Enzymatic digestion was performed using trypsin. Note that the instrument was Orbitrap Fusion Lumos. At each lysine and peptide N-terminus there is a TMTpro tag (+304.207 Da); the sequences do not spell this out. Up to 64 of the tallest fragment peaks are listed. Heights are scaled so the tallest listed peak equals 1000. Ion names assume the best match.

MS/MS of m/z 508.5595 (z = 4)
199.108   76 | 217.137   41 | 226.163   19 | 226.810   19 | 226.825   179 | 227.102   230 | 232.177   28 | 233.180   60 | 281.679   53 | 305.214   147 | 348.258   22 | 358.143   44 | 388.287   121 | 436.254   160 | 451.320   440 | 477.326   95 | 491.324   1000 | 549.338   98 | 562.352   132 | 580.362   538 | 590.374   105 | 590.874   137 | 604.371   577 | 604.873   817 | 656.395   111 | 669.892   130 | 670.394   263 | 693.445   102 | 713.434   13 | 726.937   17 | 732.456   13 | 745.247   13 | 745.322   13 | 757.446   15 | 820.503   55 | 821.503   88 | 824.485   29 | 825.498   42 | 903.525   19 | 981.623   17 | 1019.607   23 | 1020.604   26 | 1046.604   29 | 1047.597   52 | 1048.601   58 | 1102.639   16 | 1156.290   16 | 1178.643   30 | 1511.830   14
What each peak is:
  451.320 y_1 +K
  226.163 y_1++
  580.362 y_2 +E
  693.445 y_3 +I
  824.485 y_4 +M
  436.254 b_1 +M
  549.338 b_2 +L
  491.324 b_3++ +K
  604.371 b_5++ +PE
  669.892 b_6++ +M
  562.352 y_2-H2O
  281.679 y_2-H2O++
  199.108 int PE-CO
  227.102 int PE
  358.143 int PEM
  305.214 cleaved tag
  604.873 b_5++ 13C
Proposed peptide: MLKPEMIEK, probability 99%
Mods: only the fixed ones; Elemental formula: C73[13C]21H162N14[15N]6O23S2; Order not fixed by the main ion series: P4-E5